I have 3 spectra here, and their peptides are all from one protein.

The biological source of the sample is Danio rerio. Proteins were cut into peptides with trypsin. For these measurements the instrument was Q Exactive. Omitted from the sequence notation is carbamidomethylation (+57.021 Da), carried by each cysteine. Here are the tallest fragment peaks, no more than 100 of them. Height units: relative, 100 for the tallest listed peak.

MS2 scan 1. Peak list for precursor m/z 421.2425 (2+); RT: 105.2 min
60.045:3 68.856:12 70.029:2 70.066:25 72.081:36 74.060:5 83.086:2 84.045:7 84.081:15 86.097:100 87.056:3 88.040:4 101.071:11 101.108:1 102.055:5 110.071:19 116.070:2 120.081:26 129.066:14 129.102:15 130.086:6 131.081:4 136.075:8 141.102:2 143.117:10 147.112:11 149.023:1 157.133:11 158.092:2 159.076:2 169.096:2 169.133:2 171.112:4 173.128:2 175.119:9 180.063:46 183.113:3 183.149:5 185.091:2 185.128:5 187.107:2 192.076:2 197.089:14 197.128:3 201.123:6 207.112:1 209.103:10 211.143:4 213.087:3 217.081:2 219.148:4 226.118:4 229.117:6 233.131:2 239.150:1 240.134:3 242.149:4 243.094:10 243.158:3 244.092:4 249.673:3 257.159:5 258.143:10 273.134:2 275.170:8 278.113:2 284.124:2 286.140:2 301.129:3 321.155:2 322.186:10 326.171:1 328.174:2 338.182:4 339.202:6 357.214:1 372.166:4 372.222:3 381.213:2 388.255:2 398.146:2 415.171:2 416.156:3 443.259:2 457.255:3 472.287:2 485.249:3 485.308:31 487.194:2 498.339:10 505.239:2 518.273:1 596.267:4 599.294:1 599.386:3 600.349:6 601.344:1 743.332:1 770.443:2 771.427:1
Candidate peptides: {"AGLDPIQK": 0.99}
Peak annotations: 147.112 (y1) | 275.170 (y2) | 388.255 (y3) | 485.308 (y4) | 243.158 (y4^2) | 357.214 (y6^2) | 770.443 (y7) | 129.066 (b2) | 242.149 (b3) | 129.102 (y1-18) | 130.086 (y1-17) | 257.159 (y2-18) | 258.143 (y2-17) | 101.071 (a2) | 286.140 (internal GLD) | 326.171 (internal LDP) | 339.202 (internal PIQ) | 70.066 (Imm-P) | 84.045 (Imm-Q-17) | 84.081 (Imm-K-17) | 86.097 (Imm-L/I) | 88.040 (Imm-D) | 101.108 (Imm-K)

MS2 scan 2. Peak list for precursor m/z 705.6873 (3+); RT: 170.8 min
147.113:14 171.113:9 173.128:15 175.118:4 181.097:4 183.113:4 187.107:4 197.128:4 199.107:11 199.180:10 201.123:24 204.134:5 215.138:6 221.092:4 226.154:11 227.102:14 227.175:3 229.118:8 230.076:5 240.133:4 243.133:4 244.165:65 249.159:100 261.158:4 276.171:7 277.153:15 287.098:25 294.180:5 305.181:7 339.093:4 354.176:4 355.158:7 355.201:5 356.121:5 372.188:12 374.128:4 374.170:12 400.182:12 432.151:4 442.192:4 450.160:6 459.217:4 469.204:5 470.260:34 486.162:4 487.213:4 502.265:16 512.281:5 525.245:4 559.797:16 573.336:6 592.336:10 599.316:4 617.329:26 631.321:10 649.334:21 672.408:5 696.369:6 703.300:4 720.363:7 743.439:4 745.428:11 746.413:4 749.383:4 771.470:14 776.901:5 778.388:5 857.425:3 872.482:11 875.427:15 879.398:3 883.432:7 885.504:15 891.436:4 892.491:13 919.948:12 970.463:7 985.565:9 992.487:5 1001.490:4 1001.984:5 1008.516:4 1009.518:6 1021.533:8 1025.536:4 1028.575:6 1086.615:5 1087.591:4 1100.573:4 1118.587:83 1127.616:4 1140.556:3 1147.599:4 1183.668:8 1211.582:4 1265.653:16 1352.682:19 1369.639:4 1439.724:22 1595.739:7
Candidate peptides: {"LYGGGDLSSFPEFKFPEPK": 0.99}
Peak annotations: 147.113 (y1) | 244.165 (y2) | 187.107 (y3^2) | 470.260 (y4) | 617.329 (y5) | 745.428 (y6) | 892.491 (y7) | 1021.533 (y8) | 1118.587 (y9) | 559.797 (y9^2) | 1265.653 (y10) | 1352.682 (y11) | 1439.724 (y12) | 720.363 (y12^2) | 776.901 (y13^2) | 891.436 (y16^2) | 919.948 (y17^2) | 1001.490 (y18^2) | 277.153 (b2) | 226.154 (y2-18) | 355.201 (y3-18) | 599.316 (y5-18) | 502.265 (y8-18^2) | 1100.573 (y9-18) | 249.159 (a2) | 173.128 (internal LS-28) | 183.113 (internal LS-18) | 199.107 (internal PE-28) | 201.123 (internal LS) | 221.092 (internal YG) | 227.102 (internal PE) | 229.118 (internal DL) | 230.076 (internal GGD) | 276.171 (internal FK) | 287.098 (internal GGGD) | 374.170 (internal FPE) | 649.334 (internal PEFKF) | 1001.984 (y18^2 13C)
Looks chimeric with: ILPTLEAVAALGNK, charge 2, m/z 705.42; its peaks: 227.175 (b2) | 573.336 (y6) | 743.439 (y8) | 872.482 (y9) | 985.565 (y10) | 1086.615 (y11) | 1183.668 (y12)

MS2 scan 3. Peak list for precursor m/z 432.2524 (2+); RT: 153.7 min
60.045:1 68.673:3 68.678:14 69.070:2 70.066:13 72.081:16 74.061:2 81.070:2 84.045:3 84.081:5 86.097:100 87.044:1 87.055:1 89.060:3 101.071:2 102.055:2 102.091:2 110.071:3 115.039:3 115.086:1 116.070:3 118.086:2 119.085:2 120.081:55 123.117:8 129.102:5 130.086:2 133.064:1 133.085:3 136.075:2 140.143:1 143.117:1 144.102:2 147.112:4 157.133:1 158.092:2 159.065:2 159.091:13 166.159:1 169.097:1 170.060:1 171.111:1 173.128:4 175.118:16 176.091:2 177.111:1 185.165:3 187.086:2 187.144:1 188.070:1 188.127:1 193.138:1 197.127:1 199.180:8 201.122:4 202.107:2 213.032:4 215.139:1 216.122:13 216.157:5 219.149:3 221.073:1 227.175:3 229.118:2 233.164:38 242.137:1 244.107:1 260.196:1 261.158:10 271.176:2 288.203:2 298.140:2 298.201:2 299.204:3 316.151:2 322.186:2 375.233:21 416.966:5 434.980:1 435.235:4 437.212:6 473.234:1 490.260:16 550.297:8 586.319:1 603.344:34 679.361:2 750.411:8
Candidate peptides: {"LFLDSIR": 0.99}
Peak annotations: 175.118 (y1) | 288.203 (y2) | 375.233 (y3) | 490.260 (y4) | 603.344 (y5) | 750.411 (y6) | 261.158 (b2) | 158.092 (y1-17) | 271.176 (y2-17) | 473.234 (y4-17) | 586.319 (y5-17) | 233.164 (a2) | 173.128 (internal SI-28) | 201.122 (internal SI) | 229.118 (internal LD) | 298.140 (internal LDS-18) | 316.151 (internal LDS) | 60.045 (Imm-S) | 86.097 (Imm-L/I) | 120.081 (Imm-F)

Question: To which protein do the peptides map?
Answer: ATP synthase peripheral stalk subunit F6, mitochondrial (si:ch211-140m22.7, A0A8M3B5K9).

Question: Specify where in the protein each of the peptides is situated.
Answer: AGLDPIQK (405-412), LFLDSIR (413-419), LYGGGDLSSFPEFKFPEPK (452-470).

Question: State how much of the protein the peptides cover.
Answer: Of the 477 residues in the protein, the peptides cover 34, or 7%.